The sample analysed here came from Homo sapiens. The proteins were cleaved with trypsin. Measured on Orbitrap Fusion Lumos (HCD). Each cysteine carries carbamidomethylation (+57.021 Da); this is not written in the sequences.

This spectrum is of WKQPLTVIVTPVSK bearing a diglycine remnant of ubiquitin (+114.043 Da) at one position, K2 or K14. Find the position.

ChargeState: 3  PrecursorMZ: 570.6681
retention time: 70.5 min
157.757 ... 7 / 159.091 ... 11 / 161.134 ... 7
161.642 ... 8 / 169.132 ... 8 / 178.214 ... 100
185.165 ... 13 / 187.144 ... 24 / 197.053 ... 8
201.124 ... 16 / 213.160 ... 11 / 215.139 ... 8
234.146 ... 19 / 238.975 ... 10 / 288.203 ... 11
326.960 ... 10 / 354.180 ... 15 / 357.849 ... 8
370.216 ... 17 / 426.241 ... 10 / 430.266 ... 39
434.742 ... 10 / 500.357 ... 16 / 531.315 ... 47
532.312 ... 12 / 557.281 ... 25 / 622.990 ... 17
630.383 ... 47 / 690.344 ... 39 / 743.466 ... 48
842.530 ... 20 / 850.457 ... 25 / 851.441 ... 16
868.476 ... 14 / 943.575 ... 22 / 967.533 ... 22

Site: K2. Peptide: WK(+114.04)QPLTVIVTPVSK. K2 accounts for y5 at 531.315, y6 at 630.383 and y7 at 743.466, which K14 cannot do.

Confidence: 99%
Fragment matches:
743.466 y7
630.383 y6
531.315 y5
430.266 y4
850.457 b6-H2O
557.281 b3
187.144 int(LT-CO)
967.533 b7
943.575 y9
842.530 y8
234.146 y2
201.124 int(TV)
851.441 b6-NH3
868.476 b6
185.165 int(VI-CO)
159.091 immonium W
213.160 int(VI)
434.742 b6^2+
215.139 int(LT)